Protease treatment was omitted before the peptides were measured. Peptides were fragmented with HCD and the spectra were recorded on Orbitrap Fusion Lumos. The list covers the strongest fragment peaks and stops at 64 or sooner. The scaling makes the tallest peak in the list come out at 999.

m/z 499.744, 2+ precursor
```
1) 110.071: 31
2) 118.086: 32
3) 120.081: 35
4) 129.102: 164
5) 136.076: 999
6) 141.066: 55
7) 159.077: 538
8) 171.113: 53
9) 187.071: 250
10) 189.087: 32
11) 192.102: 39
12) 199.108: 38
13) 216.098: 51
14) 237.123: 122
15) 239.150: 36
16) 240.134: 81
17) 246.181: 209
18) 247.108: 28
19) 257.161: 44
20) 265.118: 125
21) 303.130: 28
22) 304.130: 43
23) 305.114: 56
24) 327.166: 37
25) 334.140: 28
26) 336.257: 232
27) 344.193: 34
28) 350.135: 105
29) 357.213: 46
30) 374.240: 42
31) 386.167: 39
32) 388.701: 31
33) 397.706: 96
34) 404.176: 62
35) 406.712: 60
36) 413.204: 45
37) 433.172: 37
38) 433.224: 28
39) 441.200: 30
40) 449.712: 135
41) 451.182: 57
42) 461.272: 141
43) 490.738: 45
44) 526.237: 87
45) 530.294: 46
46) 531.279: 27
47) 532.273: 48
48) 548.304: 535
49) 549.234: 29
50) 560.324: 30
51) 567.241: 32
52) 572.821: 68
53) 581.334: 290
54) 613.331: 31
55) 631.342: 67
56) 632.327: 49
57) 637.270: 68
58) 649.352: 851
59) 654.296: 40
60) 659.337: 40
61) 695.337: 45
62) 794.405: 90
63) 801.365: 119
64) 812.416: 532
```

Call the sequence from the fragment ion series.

Given a precursor m/z of 499.744 and a charge of 2+, the neutral mass equals 997.473 Da.

y-ion ladder, read starting at the C-terminus, from H2O plus a proton (19.018):
y1 118.086: +99.068 = V
y2 246.181: +128.095 = K
y3 374.240: +128.059 = Q
y4 461.272: +87.032 = S
y5 548.304: +87.032 = S
y6 649.352: +101.048 = T
y7 812.416: +163.064 = Y
How far from the last y ion to MH+? 186.06 = a gap that fits W, or A + D, or E + G (order open)

b ions in order from the N-terminus, measured from a proton (1.007):
b 187.071: +186.064 = a gap that fits W, or A + D, or E + G (order open)
b 350.135: +163.064 = Y
b 451.182: +101.047 = T

So far the sequence reads [186.064 Da]YTSSQKV, with masses in place of the unread parts.

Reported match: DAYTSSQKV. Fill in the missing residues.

- DA: calculated 186.064, observed 186.064
The peptide's calculated mass is 997.472 Da.

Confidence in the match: almost certain
Labelled peaks: 118.09: y1 | 136.08: immonium Y | 159.08: a2 | 187.07: b2 | 189.09: internal-TS | 216.10: internal-SQ | 237.12: internal-YT-CO | 246.18: y2 | 247.11: internal-YT-H2O | 257.16: internal-QK | 265.12: internal-YT | 303.13: internal-SSQ | 344.19: internal-SQK | 350.14: b3 | 357.21: y3-NH3 | 374.24: y3 | 397.71: y7-H2O++ | 404.18: internal-TSSQ | 406.71: y7++ | 433.17: b4-H2O | 433.22: y8-H2O++ | 441.20: b8++ | 451.18: b4 | 461.27: y4 | 490.74: precursor-H2O++ | 530.29: y5-H2O | 531.28: y5-NH3 | 548.30: y5 | 631.34: y6-H2O | 632.33: y6-NH3 | 649.35: y6 | 794.41: y7-H2O | 812.42: y7